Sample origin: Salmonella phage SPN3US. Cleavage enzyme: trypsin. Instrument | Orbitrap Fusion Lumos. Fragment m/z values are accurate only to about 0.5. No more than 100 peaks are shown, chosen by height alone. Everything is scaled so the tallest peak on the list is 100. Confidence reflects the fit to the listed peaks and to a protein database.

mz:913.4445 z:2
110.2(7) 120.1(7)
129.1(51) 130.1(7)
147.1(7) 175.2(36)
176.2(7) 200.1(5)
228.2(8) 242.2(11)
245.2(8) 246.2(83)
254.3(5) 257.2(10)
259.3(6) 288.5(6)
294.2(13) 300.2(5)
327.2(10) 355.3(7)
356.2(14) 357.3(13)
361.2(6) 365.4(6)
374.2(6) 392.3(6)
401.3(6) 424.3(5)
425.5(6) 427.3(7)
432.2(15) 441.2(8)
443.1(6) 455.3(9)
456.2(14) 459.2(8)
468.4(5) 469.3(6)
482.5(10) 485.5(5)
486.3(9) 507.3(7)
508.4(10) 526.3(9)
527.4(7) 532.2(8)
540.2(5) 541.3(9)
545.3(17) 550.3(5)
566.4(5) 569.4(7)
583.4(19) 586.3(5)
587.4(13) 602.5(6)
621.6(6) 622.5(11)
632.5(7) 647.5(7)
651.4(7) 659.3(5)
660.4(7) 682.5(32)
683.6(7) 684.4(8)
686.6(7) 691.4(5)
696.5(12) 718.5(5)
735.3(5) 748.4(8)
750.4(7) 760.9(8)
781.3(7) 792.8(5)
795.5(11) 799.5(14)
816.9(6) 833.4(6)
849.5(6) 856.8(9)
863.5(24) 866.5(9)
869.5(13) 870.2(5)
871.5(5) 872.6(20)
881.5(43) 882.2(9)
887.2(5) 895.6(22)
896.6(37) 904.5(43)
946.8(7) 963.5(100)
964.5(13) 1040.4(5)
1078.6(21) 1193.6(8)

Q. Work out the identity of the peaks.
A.
mz,ion
175.2,y1 +R
246.2,y2 +A
361.2,y3 +D
432.2,y4 +A
545.3,y5 +I
682.5,y6 +H
795.5,y7 +L
866.5,y8 +A
963.5,y9 +P
482.5,y9++
1078.6,y10 +D
1193.6,y11 +D
242.2,b2 +LK
357.3,b3 +D
486.3,b4 +E
748.4,b6 +M[+15.9949]D
863.5,b7 +D
228.2,y2-H2O
849.5,y8-NH3
468.4,b4-H2O
469.3,b4-NH3
904.5,prec-H2O++
110.2,imm H
683.6,y6 13C
964.5,y9 13C

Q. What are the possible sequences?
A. LKDEM[+15.9949]DDPALHIADAR
Assignment confidence: 99%

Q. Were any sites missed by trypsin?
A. Cleavage was missed after K2, for a total of 1.

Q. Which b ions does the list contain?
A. b2, b3, b4, b6 and b7.

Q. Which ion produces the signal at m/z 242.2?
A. Ion: b2. m/z: 242.2. Corresponds to the first 2 residues (LK), charge 1+.

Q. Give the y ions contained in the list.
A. y1, y2, y3, y4, y5, y6, y7, y8, y9, y10 and y11.